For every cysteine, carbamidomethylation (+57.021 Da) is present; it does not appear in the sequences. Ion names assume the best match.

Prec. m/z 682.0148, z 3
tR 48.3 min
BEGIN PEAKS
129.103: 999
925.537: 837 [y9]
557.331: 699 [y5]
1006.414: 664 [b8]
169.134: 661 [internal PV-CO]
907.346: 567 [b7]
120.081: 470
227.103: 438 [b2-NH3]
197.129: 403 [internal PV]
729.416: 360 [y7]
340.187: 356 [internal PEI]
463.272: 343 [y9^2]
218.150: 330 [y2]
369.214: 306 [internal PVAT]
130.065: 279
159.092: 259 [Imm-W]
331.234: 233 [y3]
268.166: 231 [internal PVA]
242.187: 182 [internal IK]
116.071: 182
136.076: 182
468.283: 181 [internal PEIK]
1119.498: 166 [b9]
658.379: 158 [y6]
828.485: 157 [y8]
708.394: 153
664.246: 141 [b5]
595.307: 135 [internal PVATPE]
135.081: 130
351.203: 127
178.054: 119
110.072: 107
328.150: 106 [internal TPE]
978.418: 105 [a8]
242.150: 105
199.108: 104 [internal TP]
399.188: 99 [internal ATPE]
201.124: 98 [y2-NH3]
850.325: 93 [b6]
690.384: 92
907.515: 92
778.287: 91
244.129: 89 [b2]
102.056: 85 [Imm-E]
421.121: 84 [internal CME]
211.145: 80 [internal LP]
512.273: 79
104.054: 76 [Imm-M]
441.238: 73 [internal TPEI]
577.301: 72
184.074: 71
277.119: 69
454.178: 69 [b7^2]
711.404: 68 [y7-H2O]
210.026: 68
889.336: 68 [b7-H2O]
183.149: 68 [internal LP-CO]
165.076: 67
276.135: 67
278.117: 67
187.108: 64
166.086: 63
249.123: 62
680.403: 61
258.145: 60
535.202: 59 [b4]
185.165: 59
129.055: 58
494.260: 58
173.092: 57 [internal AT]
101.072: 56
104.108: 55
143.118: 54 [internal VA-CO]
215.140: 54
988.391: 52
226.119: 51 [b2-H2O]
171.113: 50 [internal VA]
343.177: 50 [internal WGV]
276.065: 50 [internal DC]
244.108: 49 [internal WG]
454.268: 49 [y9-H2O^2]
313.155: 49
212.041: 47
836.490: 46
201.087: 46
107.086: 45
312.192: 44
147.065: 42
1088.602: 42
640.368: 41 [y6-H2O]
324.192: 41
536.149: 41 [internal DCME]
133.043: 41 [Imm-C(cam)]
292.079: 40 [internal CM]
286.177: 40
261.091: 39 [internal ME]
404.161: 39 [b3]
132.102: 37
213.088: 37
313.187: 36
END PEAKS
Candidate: KDCMEWGVLPVATPEIKA
Probability: 99%
Alternative assignments: none in contention
Mods: only the fixed ones; Elemental formula: C91H146N22O27S2; Calculated mass: 2043.0169 Da; Intensity explained: 67%; Backbone bonds with an ion: 14 of 17; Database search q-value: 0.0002; Stretches of unproven order: K1-D2, P14-E15, K17-A18

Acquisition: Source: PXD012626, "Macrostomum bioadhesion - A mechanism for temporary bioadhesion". The biological material was derived from Macrostomum lignano. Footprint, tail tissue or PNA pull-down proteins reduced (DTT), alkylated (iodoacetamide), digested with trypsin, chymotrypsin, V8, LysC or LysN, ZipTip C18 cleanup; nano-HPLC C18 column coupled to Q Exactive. Sample conditions: strain: DV1; material: tail tissue; extract: deglycosylated. enzyme=Lys-N. Tandem mass spectra were obtained on Q Exactive by means of HCD fragmentation.